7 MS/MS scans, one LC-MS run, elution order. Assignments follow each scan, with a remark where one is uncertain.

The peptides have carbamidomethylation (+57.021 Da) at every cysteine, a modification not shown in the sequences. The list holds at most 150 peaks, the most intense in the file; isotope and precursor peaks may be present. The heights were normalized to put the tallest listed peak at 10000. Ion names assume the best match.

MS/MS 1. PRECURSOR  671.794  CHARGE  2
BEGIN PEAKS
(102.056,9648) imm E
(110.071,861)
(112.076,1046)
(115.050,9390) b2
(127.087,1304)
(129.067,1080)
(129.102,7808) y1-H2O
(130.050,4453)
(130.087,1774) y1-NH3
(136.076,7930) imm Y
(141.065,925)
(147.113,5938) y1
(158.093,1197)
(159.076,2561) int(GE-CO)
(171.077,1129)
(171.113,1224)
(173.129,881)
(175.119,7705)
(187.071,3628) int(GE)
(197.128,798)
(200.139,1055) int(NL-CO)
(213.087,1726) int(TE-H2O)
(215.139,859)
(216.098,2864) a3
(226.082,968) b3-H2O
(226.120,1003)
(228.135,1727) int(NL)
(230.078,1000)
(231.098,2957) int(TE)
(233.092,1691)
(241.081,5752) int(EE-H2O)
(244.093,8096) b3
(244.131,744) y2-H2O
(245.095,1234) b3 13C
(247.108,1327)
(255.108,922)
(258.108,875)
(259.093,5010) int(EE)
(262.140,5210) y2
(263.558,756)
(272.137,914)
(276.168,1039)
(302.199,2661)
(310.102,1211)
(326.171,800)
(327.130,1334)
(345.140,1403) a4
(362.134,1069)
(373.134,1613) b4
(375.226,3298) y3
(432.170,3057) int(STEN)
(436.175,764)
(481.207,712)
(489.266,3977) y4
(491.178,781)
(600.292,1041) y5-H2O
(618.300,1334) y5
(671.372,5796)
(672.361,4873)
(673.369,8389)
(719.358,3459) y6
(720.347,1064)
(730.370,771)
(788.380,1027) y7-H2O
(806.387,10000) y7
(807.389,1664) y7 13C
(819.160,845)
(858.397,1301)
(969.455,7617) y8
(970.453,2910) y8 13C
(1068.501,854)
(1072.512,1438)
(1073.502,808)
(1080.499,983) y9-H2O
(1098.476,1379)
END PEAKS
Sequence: GGEEYSTENLDK at M+1
Probability correct: 99%
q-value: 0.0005
Organism: Phaeodactylum tricornutum

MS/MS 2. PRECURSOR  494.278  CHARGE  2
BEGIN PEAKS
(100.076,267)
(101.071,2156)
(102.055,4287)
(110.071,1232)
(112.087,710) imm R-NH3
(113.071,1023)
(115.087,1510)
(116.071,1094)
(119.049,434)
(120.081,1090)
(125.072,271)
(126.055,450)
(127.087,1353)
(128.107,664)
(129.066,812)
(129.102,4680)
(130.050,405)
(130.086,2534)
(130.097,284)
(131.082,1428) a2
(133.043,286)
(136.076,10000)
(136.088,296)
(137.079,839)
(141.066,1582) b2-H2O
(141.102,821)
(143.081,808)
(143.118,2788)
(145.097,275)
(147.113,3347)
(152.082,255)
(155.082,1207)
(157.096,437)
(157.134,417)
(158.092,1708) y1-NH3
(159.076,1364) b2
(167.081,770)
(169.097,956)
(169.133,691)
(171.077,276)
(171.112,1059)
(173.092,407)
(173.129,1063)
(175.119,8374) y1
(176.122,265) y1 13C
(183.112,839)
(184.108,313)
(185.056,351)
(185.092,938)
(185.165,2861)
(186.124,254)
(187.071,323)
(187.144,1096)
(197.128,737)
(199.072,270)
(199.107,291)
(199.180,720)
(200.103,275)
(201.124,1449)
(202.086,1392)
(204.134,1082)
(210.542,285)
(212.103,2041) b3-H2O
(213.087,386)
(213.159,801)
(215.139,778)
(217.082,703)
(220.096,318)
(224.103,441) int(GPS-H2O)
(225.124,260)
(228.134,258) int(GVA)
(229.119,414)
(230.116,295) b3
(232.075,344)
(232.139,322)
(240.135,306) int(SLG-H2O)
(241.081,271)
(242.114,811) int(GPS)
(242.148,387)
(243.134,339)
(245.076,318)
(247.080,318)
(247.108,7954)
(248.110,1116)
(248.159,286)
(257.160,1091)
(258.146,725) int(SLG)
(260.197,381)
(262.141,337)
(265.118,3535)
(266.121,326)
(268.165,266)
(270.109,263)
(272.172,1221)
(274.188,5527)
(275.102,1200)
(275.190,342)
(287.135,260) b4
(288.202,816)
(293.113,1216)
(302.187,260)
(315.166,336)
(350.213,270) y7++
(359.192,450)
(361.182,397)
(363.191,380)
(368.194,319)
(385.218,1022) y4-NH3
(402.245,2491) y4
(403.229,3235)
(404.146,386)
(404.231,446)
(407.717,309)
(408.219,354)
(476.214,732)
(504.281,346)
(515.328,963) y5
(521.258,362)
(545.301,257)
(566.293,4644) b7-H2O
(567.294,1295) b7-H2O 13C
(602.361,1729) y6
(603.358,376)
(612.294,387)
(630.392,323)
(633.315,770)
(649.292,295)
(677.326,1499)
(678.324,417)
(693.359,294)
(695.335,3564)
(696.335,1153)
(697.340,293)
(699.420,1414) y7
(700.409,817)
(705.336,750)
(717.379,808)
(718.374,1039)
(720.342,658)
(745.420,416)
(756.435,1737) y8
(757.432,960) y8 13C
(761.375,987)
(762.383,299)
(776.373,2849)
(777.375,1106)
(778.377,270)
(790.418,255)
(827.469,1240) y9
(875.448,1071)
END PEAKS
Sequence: GTAGPSLGVAR at M+2
Probability correct: 98%
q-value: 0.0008
Organism: Phaeodactylum tricornutum

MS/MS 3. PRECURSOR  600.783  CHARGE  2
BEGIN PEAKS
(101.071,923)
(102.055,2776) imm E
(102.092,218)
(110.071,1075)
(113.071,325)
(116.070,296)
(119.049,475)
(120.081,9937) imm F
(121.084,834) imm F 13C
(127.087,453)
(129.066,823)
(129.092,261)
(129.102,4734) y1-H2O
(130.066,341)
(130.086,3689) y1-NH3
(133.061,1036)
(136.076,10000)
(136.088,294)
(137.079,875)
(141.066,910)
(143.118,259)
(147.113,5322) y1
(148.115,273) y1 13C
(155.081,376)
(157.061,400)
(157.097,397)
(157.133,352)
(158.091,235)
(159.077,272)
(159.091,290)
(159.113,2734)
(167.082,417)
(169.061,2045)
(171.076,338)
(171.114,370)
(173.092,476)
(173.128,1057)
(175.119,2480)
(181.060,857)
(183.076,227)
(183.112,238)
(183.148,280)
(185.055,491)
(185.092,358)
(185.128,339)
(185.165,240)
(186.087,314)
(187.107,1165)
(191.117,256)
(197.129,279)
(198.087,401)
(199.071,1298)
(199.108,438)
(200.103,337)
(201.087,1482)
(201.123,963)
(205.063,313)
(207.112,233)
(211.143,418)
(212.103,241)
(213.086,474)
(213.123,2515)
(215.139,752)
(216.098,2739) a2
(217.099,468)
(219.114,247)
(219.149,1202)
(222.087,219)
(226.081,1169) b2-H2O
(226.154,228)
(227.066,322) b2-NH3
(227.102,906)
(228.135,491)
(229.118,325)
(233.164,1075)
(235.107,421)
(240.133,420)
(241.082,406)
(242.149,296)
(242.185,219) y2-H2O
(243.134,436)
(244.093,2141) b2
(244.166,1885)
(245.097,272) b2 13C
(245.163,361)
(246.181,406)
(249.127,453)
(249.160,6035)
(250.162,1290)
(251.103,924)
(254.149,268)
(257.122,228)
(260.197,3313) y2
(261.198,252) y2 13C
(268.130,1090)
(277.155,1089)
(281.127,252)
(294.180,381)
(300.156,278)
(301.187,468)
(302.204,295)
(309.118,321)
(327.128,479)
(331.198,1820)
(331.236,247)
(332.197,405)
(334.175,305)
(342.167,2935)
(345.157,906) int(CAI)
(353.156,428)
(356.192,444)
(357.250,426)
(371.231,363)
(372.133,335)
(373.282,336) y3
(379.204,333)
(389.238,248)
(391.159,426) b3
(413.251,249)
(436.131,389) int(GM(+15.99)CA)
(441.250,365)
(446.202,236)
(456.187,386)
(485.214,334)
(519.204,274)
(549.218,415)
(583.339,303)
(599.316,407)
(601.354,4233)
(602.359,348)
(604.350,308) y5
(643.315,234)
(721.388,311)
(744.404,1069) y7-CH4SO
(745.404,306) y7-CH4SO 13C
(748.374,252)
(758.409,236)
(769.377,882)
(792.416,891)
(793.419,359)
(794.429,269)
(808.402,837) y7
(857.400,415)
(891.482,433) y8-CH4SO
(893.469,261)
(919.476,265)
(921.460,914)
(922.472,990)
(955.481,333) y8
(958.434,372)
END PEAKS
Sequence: NEFGM(+15.99)CAILK at M+2
Probability correct: 99%
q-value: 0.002
Organism: Phaeodactylum tricornutum

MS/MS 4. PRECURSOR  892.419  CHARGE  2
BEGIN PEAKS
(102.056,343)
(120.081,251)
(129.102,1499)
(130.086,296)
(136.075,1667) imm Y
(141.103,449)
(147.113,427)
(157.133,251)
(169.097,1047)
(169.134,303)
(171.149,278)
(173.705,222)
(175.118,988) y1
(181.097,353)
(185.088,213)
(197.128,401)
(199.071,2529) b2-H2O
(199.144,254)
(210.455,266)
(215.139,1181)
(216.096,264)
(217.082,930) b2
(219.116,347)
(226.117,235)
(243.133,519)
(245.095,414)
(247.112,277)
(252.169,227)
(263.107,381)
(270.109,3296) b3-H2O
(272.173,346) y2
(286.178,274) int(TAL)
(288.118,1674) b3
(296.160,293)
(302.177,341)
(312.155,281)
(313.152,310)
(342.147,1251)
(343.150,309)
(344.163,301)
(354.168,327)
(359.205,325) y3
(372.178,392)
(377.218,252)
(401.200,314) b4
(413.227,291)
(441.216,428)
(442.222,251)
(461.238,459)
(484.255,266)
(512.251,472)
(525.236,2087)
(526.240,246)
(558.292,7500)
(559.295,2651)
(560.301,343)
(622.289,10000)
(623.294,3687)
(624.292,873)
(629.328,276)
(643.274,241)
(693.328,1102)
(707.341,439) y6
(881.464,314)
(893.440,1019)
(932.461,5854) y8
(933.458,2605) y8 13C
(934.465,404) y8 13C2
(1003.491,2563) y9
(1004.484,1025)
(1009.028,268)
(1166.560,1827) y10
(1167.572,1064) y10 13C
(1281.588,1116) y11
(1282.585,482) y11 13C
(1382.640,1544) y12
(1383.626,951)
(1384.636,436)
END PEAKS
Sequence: DTALTDYAPQGQYSPR at M+1
Probability correct: 99%
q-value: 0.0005
Organism: Phaeodactylum tricornutum

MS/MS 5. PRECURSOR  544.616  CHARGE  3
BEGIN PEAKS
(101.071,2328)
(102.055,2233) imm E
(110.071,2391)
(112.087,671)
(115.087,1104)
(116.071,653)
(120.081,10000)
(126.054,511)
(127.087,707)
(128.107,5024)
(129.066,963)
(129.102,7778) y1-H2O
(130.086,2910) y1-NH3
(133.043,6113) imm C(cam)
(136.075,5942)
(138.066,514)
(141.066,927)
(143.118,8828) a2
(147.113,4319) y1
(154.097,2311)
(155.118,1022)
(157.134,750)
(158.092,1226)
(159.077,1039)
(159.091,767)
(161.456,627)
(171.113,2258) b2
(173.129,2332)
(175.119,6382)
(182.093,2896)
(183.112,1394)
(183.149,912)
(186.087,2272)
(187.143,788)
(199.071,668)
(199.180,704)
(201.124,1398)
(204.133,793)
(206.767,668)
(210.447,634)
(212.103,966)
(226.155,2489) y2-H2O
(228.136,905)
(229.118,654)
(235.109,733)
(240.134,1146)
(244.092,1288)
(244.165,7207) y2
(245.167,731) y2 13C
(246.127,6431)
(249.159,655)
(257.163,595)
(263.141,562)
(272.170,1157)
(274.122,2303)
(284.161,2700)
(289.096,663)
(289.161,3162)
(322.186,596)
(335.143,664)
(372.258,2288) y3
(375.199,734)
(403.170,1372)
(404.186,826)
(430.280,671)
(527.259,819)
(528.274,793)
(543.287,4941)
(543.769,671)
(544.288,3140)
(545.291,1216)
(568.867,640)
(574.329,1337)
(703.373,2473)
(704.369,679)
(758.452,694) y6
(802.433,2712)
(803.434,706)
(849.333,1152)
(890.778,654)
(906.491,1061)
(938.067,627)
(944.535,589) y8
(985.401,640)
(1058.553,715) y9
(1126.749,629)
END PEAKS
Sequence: GLCLENGECLIKPK at M+1
Probability correct: 98%
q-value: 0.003
Organism: Phaeodactylum tricornutum

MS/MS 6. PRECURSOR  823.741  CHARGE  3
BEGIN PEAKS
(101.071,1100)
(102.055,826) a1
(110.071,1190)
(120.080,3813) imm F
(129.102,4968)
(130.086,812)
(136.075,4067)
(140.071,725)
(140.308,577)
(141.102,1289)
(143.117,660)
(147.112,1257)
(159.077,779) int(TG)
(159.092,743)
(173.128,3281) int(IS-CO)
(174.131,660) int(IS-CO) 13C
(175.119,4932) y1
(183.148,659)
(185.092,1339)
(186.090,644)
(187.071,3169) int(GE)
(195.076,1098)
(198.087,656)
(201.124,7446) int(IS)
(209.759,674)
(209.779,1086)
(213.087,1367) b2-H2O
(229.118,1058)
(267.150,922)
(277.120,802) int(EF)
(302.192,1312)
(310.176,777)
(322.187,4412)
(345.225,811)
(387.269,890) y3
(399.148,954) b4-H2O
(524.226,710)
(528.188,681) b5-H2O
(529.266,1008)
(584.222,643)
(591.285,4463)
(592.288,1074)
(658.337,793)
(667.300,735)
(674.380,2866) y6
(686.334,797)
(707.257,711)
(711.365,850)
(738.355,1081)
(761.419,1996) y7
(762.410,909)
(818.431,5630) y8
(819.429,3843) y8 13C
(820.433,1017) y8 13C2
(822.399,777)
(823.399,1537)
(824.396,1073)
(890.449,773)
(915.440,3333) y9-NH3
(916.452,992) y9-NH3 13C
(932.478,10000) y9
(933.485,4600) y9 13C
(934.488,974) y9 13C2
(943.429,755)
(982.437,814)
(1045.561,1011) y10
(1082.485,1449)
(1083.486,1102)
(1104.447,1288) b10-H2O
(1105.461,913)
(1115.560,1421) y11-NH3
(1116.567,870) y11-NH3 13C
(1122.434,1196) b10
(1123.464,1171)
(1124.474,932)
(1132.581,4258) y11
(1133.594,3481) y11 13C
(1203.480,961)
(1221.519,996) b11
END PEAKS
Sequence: ETGEEFKEGDVISINGSTGEIVR at M+3
Probability correct: 90%
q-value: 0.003
Organism: Phaeodactylum tricornutum

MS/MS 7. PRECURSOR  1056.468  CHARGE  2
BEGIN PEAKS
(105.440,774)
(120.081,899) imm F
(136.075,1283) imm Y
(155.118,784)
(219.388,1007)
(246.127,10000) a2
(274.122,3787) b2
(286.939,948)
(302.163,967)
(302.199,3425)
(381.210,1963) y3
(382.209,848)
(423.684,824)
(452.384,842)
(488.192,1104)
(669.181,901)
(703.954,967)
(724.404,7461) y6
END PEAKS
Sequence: CIYDDQCVFADPFVSFK at M+1
Probability correct: 60%
Lower-ranked matches: something unlisted 40%

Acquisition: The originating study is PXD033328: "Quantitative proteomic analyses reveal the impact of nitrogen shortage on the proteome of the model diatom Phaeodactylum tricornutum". The material is from Phaeodactylum tricornutum. The study provides a reference proteome of the model diatom Phaeodactylum tricornutum under nitrogen shortage. Cells were grown for 7 days in triplicate flasks in nitrogen-rich (10N10P) or nitrate-free (00N10P) artificial seawater medium, and proteomes were compared by label-free quantitative proteomics. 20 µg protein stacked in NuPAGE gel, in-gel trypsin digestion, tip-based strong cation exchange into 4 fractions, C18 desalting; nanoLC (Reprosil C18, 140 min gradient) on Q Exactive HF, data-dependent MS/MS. Sample conditions: strain: Pt1 CCMP2561; material: cells; time: 7 days. Cleaved with trypsin. Data were collected with HCD fragmentation on Q Exactive HF.